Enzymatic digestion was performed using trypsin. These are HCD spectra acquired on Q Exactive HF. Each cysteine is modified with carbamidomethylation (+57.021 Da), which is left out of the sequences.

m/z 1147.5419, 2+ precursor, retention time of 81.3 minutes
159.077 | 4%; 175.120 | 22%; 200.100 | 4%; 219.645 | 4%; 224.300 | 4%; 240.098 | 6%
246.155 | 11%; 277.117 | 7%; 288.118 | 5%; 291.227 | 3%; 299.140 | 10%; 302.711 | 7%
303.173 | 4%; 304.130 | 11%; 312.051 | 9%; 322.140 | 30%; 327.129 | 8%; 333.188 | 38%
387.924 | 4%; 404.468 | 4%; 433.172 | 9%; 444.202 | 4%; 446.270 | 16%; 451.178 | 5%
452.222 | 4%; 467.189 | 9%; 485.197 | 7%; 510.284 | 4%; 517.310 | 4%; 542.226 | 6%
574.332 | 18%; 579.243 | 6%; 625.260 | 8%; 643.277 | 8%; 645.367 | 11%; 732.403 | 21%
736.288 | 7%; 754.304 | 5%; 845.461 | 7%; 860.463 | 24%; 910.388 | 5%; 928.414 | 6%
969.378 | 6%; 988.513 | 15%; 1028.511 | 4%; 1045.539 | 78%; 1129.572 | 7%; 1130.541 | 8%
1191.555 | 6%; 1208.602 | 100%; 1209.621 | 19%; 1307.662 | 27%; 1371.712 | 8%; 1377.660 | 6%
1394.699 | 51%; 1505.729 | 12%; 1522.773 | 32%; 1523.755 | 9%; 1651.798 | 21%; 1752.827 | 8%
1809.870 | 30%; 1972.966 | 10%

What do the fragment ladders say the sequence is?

Precursor neutral mass is 2293.069 Da (m/z 1147.5419, charge state 2+).

y fragments, read from the C-terminus, starting with one water and one proton (19.018):
y1 175.120: +156.102 = R
y2 246.155: +71.035 = A
y3 333.188: +87.033 = S
y4 446.270: +113.082 = L/I
y5 574.332: +128.062 = Q
y6 645.367: +71.035 = A
y7 732.403: +87.036 = S
y8 860.463: +128.060 = Q
y9 988.513: +128.050 = Q
y10 1045.539: +57.026 = G
y11 1208.602: +163.063 = Y
y12 1307.662: +99.060 = V
y13 1394.699: +87.037 = S
y14 1522.773: +128.074 = Q
y15 1651.798: +129.025 = E
y16 1752.827: +101.029 = T
Delta mass, final y ion to intact peptide (MH+): 541.25 = a gap (residues unknown)

b ions, from the N-terminus, starting at a proton (1.007):
b2 159.077: +158.070 = possibly A + S, or G + T
b3 322.140: +163.063 = Y
b4 485.197: +163.057 = Y
b5 542.226: +57.029 = G
b6 643.277: +101.051 = T

Combined: [gap 158.070]YYGTEQSVYGQQSAQLSAR. These steps give only the mass of each gap. Read L as L or I.

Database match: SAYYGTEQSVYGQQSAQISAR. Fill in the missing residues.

158.070 Da is SA, whose residues add up to 158.069.
The peptide's calculated mass is 2293.061 Da.

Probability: 0.99
Matched peaks:
* 1208.602 = y11
* 1045.539 = y10
* 1394.699 = y13
* 333.188 = y3
* 1522.773 = y14
* 322.140 = b3
* 1809.870 = y17
* 1307.662 = y12
* 860.463 = y8
* 175.120 = y1
* 732.403 = y7
* 1651.798 = y15
* 574.332 = y5
* 446.270 = y4
* 988.513 = y9
* 1505.729 = y14-NH3
* 246.155 = y2
* 645.367 = y6
* 304.130 = b3-H2O
* 1972.966 = y18
* 467.189 = b4-H2O
* 625.260 = b6-H2O
* 1752.827 = y16
* 643.277 = b6
* 485.197 = b4
* 1191.555 = y11-NH3
* 542.226 = b5
* 1377.660 = y13-NH3
* 969.378 = b9-H2O
* 288.118 = int GTE
* 754.304 = b7-H2O
* 159.077 = b2
* 1028.511 = y10-NH3